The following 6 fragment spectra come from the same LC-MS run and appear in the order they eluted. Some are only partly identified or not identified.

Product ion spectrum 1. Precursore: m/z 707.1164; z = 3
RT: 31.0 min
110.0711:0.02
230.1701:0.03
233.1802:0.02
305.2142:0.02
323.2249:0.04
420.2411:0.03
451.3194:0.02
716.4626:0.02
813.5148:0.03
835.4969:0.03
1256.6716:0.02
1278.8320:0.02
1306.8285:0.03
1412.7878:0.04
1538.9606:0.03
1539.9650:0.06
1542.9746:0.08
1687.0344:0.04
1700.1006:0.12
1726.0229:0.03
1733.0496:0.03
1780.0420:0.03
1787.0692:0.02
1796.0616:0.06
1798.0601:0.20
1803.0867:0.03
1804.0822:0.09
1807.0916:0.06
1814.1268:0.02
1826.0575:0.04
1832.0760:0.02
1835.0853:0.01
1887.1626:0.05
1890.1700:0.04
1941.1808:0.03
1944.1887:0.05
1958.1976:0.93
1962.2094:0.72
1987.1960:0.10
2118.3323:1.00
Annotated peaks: 451.3194 is y1 | 716.4626 is y4 | 813.5148 is y5 | 1306.8285 is b3 | 1278.8320 is a3 | 305.2142 is whole tag
First choice: (+304.21)-DK(+304.21)K(+304.21)PPPAK(+304.21) plus a sodium ion in place of a proton (+21.982 Da), site not determined 40%

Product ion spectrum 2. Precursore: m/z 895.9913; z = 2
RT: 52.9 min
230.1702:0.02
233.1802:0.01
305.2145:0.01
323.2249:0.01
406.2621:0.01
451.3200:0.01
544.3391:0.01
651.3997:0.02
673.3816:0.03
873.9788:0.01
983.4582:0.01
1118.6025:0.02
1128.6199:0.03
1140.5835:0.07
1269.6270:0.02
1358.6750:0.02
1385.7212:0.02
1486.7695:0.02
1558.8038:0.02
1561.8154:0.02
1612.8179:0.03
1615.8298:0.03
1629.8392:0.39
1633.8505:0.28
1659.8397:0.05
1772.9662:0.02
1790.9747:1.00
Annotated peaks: 451.3200 is y1 | 651.3997 is y3 | 1128.6199 is y8 | 1385.7212 is y11 | 406.2621 is b1 | 1140.5835 is b9 | 1269.6270 is b10 | 1790.9747 is precursor | 305.2145 is whole tag
First choice: (+304.21)-TGAEGAVLDEAK(+304.21) plus a sodium ion in place of a proton (+21.982 Da), site not determined 40%

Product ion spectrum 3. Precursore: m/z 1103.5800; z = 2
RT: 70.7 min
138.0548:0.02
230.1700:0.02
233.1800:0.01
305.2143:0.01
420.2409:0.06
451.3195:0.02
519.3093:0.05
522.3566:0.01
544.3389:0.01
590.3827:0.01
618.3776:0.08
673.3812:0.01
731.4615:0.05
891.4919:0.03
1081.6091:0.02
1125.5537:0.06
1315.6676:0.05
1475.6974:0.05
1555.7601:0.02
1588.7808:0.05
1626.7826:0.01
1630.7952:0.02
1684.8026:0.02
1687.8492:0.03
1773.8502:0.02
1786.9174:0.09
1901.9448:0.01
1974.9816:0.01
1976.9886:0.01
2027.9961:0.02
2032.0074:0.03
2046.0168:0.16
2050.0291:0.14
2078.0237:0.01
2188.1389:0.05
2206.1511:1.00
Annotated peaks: 451.3195 is y1 | 522.3566 is y2 | 1081.6091 is y7 | 1315.6676 is y9 | 1475.6974 is y10 | 1588.7808 is y11 | 1687.8492 is y12 | 1786.9174 is y13 | 420.2409 is b1 | 519.3093 is b2 | 618.3776 is b3 | 731.4615 is b4 | 891.4919 is b5 | 1125.5537 is b7 | 1555.7601 is b11 | 1684.8026 is b12 | 590.3827 is a3 | 2206.1511 is precursor | 305.2143 is whole tag
First choice: (+304.21)-DVVIC(+57.02)PDTSLEEAK(+304.21) + a sodium ion in place of a proton (+21.982 Da) (site open) 90%
Taxon: Rattus norvegicus

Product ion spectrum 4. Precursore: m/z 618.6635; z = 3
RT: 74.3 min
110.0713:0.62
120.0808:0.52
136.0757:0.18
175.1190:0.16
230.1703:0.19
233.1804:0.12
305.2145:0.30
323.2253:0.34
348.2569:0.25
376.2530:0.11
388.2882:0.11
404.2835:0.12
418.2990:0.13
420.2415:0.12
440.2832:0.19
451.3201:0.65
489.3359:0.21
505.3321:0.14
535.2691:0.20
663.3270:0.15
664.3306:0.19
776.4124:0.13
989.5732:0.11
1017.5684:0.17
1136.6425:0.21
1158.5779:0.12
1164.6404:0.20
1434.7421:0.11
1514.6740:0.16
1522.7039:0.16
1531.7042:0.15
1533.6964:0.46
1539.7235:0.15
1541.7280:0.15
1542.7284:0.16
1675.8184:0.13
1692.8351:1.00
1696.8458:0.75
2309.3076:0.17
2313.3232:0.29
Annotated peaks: 451.3201 is y1 | 1434.7421 is y9 | 420.2415 is b1 | 535.2691 is b2 | 663.3270 is b3 | 776.4124 is b4 | 120.0808 is imm F | 305.2145 is whole tag
First choice: (+304.21)-DDQITLDEFK(+304.21) with a sodium ion in place of a proton (+21.982 Da); the site is not settled 90%
Taxon: Rattus norvegicus

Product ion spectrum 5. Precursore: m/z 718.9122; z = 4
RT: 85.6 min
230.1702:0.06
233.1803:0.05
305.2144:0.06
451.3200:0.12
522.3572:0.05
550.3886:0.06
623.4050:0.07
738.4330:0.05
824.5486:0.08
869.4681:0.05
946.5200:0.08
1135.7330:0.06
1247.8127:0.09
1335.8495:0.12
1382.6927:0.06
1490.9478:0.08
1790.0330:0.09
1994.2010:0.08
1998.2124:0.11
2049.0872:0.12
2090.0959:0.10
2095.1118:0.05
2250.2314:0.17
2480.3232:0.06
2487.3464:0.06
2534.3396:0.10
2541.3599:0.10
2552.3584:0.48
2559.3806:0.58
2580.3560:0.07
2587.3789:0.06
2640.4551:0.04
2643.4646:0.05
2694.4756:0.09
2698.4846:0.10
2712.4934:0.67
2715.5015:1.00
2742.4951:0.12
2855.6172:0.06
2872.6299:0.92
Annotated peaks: nothing assigned
First choice: no peptide assigned

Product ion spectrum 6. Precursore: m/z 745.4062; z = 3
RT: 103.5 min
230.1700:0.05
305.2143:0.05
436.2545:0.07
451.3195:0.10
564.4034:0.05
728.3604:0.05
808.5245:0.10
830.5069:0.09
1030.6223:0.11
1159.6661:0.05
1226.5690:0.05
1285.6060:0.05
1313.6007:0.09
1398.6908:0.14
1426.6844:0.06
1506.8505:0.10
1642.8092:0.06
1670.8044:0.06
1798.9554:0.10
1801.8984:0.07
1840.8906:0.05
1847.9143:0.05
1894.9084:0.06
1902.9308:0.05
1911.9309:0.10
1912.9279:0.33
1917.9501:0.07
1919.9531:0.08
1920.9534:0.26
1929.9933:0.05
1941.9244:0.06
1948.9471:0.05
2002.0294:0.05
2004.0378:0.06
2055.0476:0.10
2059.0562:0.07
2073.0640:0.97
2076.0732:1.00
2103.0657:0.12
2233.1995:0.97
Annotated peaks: 451.3195 is y1 | 564.4034 is y2 | 808.5245 is y4 | 1159.6661 is y7 | 1506.8505 is y10 | 1798.9554 is y12 | 436.2545 is b1 | 728.3604 is b3 | 1226.5690 is b7 | 1313.6007 is b8 | 1426.6844 is b9 | 1670.8044 is b11 | 1285.6060 is a8 | 1398.6908 is a9 | 1642.8092 is a11 | 305.2143 is whole tag
First choice: (+304.21)-MYESFIESLPFLK(+304.21) with a sodium ion in place of a proton (+21.982 Da) (unlocalised) 40%

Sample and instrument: In terms of species, the sample is from Rattus norvegicus. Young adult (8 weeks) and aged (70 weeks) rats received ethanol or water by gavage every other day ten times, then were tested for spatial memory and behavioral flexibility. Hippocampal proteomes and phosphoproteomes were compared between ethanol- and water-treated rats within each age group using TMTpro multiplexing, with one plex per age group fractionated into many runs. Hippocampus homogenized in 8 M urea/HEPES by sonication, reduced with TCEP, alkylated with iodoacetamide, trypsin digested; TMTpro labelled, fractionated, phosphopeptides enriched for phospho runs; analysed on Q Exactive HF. Recorded for this sample: material: hippocampus; time: aged (70 weeks old at start); tmt mix: ethanol gavage and water gavage rats; fraction: 16. Cleaved with trypsin. For these measurements the instrument was Q Exactive HF.